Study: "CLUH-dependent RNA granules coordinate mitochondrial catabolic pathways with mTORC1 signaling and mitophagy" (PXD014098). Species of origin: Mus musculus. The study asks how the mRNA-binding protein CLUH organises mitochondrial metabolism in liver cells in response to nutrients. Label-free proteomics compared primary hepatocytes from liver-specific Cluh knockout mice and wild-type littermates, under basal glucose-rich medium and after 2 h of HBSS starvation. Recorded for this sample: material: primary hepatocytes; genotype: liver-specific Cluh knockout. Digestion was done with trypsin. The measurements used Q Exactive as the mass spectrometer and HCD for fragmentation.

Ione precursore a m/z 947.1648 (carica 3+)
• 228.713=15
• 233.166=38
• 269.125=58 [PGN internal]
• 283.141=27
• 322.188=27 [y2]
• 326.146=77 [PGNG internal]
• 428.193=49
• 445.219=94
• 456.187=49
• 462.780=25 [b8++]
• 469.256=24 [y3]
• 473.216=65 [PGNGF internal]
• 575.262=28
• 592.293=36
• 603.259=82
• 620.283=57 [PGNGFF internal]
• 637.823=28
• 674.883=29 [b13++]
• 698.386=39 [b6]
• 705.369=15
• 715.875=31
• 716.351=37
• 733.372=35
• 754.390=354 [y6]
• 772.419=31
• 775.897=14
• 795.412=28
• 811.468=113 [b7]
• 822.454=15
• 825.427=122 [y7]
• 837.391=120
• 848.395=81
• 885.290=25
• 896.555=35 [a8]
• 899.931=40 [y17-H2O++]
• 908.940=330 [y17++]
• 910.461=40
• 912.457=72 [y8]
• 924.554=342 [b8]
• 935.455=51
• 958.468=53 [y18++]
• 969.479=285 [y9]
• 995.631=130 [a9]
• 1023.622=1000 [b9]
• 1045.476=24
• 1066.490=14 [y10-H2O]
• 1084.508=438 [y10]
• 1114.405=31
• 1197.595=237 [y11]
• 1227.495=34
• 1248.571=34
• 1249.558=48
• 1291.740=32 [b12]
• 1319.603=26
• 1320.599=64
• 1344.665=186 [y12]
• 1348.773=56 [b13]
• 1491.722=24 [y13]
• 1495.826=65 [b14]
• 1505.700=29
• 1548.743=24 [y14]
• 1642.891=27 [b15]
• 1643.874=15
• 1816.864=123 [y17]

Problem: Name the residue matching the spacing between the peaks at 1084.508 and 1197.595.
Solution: The distance between the peaks is 113.087, which fits the residue mass of leucine or isoleucine (L/I), 113.084.

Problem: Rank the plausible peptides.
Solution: AIEREVLLVPGNGFFIDGSAPTSFFR (confidence 99%)